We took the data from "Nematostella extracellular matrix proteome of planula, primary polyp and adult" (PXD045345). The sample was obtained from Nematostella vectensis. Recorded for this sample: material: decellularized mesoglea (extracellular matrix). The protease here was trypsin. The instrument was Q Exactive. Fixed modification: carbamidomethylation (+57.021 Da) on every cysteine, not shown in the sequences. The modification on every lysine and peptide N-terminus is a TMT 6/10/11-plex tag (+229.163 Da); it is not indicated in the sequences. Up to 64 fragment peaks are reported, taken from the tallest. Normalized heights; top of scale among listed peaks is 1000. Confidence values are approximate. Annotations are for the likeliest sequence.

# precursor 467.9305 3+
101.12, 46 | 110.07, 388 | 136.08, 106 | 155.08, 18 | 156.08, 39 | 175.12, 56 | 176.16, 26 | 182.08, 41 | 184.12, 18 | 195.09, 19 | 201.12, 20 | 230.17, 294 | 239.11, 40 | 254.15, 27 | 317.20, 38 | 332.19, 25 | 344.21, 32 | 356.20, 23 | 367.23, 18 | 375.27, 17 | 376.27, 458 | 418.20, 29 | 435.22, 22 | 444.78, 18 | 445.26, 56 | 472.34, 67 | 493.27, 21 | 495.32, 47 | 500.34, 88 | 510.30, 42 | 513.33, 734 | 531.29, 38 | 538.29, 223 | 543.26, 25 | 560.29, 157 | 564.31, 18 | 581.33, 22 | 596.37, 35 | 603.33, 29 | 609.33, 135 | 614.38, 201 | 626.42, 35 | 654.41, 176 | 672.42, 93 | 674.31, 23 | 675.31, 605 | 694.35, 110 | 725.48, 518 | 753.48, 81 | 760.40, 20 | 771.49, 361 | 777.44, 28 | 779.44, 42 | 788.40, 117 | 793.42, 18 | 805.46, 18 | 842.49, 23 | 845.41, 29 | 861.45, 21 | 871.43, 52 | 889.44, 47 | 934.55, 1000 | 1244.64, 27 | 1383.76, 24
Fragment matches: 376.27 (y1+); 513.33 (y2+); 614.38 (y3+); 842.49 (y5+); 317.20 (b1+); 445.26 (b2+); 560.29 (b3+); 675.31 (b4+); 788.40 (b5+); 889.44 (b6+); 495.32 (y2-H2O+); 596.37 (y3-H2O+); 543.26 (b3-NH3+); 871.43 (b6-H2O+); 760.40 (a5+); 861.45 (a6+); 239.11 (int. TH); 110.07 (imm. H); 230.17 (intact tag)
Match: SQDDLTHK - 99%
PTMs: only the fixed ones | Chemical formula: C54[13C]8H102N14[15N]2O20 | Precursor error: +2.2 ppm | Cleavages seen: 7 of 7 | Protein: DNA-directed RNA polymerase subunit (NEMVEDRAFT_v1g229643, A7S8F9) | Residues: 277-284 | Organism: Nematostella vectensis | Measured neutral mass: 1400.770 Da | Order not shown by the fragments: none